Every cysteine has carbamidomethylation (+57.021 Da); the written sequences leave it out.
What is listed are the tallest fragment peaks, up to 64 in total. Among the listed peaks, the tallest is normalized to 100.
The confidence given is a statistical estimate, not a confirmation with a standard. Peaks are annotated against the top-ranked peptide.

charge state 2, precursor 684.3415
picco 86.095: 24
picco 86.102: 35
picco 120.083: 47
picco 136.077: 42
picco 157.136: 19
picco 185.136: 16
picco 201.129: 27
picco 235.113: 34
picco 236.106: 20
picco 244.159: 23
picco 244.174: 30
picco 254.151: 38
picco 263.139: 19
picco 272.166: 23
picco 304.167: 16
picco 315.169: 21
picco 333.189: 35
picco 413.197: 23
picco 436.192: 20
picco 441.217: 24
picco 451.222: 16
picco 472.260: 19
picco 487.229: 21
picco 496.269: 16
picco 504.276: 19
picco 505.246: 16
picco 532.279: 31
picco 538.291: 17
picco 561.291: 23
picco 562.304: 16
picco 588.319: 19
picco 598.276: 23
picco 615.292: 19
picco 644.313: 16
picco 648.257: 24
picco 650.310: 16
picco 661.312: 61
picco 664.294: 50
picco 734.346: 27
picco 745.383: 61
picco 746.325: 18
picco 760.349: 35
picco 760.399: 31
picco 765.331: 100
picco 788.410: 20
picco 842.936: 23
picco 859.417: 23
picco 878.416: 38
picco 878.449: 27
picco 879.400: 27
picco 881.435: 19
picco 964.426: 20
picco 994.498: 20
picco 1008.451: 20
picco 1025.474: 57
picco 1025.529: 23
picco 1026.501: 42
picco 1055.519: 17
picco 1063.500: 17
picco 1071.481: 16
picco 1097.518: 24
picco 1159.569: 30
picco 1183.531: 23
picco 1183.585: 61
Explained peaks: 333.189 y2, 664.294 y5, 765.331 y6, 878.416 y7, 1025.474 y8, 272.166 b3, 487.229 y4-NH3, 1008.451 y8-NH3, 254.151 b3-H2O, 472.260 b5-H2O, 157.136 a2, 86.095 immonium L/I, 120.083 immonium F
Rank 1: ALSAFLTCGNWK
Confidence: 99%
PTMs: only the fixed ones
Molecular formula: C62H94N16O17S
Calculated mass: 1366.6704 Da
Precursor error: -1.4 ppm
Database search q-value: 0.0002
Species: Homo sapiens
Neutral mass: 1366.668 Da

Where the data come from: The sample material stems from Homo sapiens. Deep one-shot shotgun proteome profiling of an adult human dermal fibroblast cell line using a two-meter monolithic silica C18 capillary column without prefractionation. Triplicate measurements were merged to build a customised protein database for a project on iPS cells. Enzyme used for proteolysis: trypsin. Analysis was carried out on TripleTOF 5600.